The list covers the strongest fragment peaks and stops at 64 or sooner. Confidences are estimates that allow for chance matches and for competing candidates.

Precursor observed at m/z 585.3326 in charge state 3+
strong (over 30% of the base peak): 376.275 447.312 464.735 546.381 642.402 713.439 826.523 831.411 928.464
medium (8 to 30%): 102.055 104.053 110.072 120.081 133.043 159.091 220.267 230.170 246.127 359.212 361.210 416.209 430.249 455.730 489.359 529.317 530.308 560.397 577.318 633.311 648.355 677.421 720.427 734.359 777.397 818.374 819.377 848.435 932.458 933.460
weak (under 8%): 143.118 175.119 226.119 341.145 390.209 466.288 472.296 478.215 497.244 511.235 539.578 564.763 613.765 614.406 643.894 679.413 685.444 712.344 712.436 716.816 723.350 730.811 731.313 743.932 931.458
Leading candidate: (tmt)-ELGLALPPTGWGSAR - near certain, 99%
PTMs: a TMT 6/10/11-plex tag on the N-terminus
Precursor error: +1.9 ppm
Matched intensity: 46%
Taxon: Oceanidesulfovibrio marinus
Neutral mass: 1752.976 Da
Stretches of unproven order: G10-W11, G12-A14
Marked peaks: immonium E 102.055, immonium W 159.091, y1 175.119, intact tag 230.170, b1 359.212, y4 390.209, y8^2 416.209, y9-18^2 455.730, y9^2 464.735, b2 472.296, b3 529.317, a4 614.406, y6 633.311, b4 642.402, a5 685.444, b5 713.439, y7 734.359, b6 826.523, y8 831.411, y9 928.464
Probably co-isolated: (tmt)-MPGMDGLVC(cam)IAK(tmt)/3 at m/z 583.99, with y1 376.275, y2 447.312, y3 560.397, y4 720.427, b6 818.374, b7 931.458

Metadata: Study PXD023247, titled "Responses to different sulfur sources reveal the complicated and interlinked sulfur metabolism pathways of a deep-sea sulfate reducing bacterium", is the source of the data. The biological material was derived from Oceanidesulfovibrio marinus. Experimental condition: run type: fraction series; strain: CS1; material: cells. Digest: trypsin. Instrument: Q Exactive Plus, HCD.